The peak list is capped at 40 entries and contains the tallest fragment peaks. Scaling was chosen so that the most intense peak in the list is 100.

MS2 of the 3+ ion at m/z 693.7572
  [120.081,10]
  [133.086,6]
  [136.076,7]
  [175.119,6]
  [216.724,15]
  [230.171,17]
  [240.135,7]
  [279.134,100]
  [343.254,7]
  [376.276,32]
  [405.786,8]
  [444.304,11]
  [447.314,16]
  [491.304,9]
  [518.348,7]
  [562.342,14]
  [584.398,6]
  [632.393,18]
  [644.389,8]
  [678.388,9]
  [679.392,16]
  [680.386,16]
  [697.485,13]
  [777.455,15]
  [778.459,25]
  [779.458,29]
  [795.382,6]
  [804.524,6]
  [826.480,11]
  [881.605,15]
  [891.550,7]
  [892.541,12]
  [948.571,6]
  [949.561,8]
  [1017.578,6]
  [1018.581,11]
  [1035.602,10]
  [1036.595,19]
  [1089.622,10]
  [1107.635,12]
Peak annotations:
- 376.276: y1
- 491.304: y2
- 562.342: y3
- 343.254: b1
- 584.398: b3
- 697.485: b4
- 881.605: b6
- 136.076: imm. Y
- 230.171: intact tag
Possible identities:
1) [TMT6plex]-LLQILAITTGTYADK[TMT6plex] - confident, 99%
Monoisotopic mass: 2078.2393 Da
Precursor mass error: +5.0 ppm
Matched intensity: 21%
Bonds covered: 7 of 14
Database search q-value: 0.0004
Precursor neutral mass: 2078.250 Da

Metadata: The sample was prepared from Rattus norvegicus. Sample conditions: material: adenohypophysis; multiplexed conditions: negative control and GnRH (gonadorelin) treated. Enzymatic digestion was performed using trypsin. Run on Q Exactive HF, fragmented with HCD.